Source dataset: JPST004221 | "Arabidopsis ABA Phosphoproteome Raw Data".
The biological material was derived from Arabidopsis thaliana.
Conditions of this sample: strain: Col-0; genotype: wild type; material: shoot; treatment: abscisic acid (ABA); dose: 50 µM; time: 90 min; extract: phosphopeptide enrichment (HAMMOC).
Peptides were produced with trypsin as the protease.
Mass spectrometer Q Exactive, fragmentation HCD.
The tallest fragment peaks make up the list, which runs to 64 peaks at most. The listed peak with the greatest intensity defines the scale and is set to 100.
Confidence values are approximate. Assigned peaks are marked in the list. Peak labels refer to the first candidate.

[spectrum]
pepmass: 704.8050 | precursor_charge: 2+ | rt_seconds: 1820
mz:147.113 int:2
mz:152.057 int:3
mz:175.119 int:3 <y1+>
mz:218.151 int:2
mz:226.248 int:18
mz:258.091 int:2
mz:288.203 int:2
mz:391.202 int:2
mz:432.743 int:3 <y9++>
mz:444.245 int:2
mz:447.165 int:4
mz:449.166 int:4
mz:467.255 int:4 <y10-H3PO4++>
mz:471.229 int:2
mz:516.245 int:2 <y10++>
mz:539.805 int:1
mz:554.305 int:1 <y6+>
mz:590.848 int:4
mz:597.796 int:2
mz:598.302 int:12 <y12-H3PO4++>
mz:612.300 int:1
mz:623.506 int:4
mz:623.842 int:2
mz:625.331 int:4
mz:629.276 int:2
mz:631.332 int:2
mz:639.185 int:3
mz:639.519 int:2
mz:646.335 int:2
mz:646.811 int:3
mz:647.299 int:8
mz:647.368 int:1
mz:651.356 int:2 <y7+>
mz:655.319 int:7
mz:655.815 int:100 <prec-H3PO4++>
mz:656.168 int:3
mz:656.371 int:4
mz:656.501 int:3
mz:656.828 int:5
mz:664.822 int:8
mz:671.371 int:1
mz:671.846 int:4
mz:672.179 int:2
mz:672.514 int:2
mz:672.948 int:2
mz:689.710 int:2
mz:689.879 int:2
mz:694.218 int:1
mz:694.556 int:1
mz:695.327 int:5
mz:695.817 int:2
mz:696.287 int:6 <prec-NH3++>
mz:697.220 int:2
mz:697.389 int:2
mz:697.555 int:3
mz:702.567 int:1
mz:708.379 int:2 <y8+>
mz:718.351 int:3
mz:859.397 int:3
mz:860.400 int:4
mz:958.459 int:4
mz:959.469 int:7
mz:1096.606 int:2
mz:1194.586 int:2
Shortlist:
1. DFDS[Phospho]RGPPPGAGR: 0.99
Modified residues: phosphorylation on S4; Cleavages seen: 6 of 12; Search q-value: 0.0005; Order taken from the database: D1-D3, P8-G12